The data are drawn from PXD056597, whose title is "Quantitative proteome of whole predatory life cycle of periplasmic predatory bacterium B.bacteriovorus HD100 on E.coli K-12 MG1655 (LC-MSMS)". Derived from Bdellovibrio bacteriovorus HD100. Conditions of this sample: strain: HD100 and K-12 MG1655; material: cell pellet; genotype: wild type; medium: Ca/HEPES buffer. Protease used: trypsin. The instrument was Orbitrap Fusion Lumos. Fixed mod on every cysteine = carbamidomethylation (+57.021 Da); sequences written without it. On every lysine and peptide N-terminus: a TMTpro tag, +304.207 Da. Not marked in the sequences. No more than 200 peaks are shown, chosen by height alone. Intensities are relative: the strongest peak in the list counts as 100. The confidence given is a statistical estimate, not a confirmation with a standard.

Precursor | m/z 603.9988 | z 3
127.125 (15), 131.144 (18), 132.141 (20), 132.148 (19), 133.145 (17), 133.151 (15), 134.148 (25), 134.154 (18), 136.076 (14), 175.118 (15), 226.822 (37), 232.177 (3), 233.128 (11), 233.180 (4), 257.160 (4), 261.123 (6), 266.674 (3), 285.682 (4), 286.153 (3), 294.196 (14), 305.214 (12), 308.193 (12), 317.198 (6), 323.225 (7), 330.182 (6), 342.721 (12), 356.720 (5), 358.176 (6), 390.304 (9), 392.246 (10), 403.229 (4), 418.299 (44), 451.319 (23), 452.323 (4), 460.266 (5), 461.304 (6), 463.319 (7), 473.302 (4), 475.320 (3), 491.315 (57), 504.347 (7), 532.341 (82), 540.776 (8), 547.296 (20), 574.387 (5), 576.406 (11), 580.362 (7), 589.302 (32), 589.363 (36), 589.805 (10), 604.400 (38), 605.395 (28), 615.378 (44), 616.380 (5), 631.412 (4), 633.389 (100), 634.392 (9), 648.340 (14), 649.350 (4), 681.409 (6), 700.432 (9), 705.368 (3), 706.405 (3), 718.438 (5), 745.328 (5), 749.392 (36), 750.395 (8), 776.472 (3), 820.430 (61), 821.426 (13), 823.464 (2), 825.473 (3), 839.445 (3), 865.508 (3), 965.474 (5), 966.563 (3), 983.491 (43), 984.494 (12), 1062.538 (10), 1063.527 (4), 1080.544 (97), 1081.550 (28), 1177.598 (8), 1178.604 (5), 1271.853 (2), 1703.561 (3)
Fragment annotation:
127.125  tag reporter
131.144  tag reporter
132.141  tag reporter
132.148  tag reporter
133.145  tag reporter
133.151  tag reporter
134.148  tag reporter
134.154  tag reporter
136.076  Imm-Y
175.118  y1
233.128  int PY-CO
257.160  y2-NH3
261.123  int PY
286.153  int WV
305.214  cleaved tag
358.176  int PPY
390.304  a1
418.299  b1
460.266  y3
504.347  a2
532.341  b2
540.776  y9++
547.296  y4
589.302  y10++
589.805  y10++ isotope
615.378  b3-H2O
616.380  b3-H2O isotope
633.389  b3
634.392  b3 isotope
648.340  y5
749.392  y6
750.395  y6 isotope
820.430  y7
821.426  y7 isotope
965.474  y8-H2O
983.491  y8
984.494  y8 isotope
1062.538  y9-H2O
1063.527  y9-NH3
1080.544  y9
1081.550  y9 isotope
1177.598  y10
1178.604  y10 isotope
Possible sequences:
  LNTPPYATTSWVR (99%)
Modifications: only the fixed ones
Elemental formula: C77[13C]7H129N19[15N]2O23
Calculated mass: 1808.9746 Da
Precursor error: -0.0 ppm
Matched intensity: 69%
Bond coverage: 11 of 12
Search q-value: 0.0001
Neutral mass: 1808.975 Da